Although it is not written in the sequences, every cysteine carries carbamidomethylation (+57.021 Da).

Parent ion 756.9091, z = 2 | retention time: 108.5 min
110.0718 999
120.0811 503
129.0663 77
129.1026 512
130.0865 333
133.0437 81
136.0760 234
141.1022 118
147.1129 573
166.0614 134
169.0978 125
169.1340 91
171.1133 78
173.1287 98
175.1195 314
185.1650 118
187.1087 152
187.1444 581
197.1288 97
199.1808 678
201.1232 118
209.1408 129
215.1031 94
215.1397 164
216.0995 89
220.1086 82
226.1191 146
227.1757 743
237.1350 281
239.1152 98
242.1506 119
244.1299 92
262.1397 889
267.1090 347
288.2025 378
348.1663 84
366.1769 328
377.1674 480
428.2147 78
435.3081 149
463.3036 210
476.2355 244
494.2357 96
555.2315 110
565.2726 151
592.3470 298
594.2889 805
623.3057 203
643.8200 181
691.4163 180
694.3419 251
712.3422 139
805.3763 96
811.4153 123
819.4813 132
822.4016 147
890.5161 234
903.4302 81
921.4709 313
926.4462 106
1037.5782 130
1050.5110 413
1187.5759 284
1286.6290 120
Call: LLVHEVQAFVDDK
Chance of being right: 0.99
Calculated monoisotopic mass: 1511.7984 Da
Error: +3.5 ppm
Bonds covered: 11 of 12
Source protein: Translocation protein SEC62 (sec-62, Q18093)
Order not fixed by the main ion series: none
Labelled peaks:
110.0718 999 H immonium
120.0811 503 F immonium
129.0663 77 ?
129.1026 512 y1-H2O
130.0865 333 y1-NH3
133.0437 81 ?
136.0760 234 ?
141.1022 118 ?
147.1129 573 y1
166.0614 134 ?
169.0978 125 ?
169.1340 91 ?
171.1133 78 ?
173.1287 98 ?
175.1195 314 ?
185.1650 118 ?
187.1087 152 int(VD-CO)
187.1444 581 ?
197.1288 97 ?
199.1808 678 a2
201.1232 118 ?
209.1408 129 int(VH-CO)
215.1031 94 int(VD)
215.1397 164 ?
216.0995 89 ?
220.1086 82 ?
226.1191 146 ?
227.1757 743 b2
237.1350 281 int(VH)
239.1152 98 int(HE-CO)
242.1506 119 ?
244.1299 92 y2-H2O
262.1397 889 y2
267.1090 347 int(HE)
288.2025 378 ?
348.1663 84 int(VHE-H2O)
366.1769 328 int(VHE)
377.1674 480 y3
428.2147 78 int(EVQA)
435.3081 149 a4
463.3036 210 b4
476.2355 244 y4
494.2357 96 int(HEVQ)
555.2315 110 ?
565.2726 151 ?
592.3470 298 b5
594.2889 805 y10 2+
623.3057 203 y5
643.8200 181 y11 2+
691.4163 180 b6
694.3419 251 y6
712.3422 139 ?
805.3763 96 y7-NH3
811.4153 123 ?
819.4813 132 b7
822.4016 147 y7
890.5161 234 b8
903.4302 81 ?
921.4709 313 y8
926.4462 106 ?
1037.5782 130 b9
1050.5110 413 y9
1187.5759 284 y10
1286.6290 120 y11

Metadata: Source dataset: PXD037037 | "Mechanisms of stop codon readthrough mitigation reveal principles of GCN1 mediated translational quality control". Organisms in this study: Caenorhabditis elegans and Homo sapiens. The peptides result from digestion with trypsin. These are HCD spectra acquired on Q Exactive HF.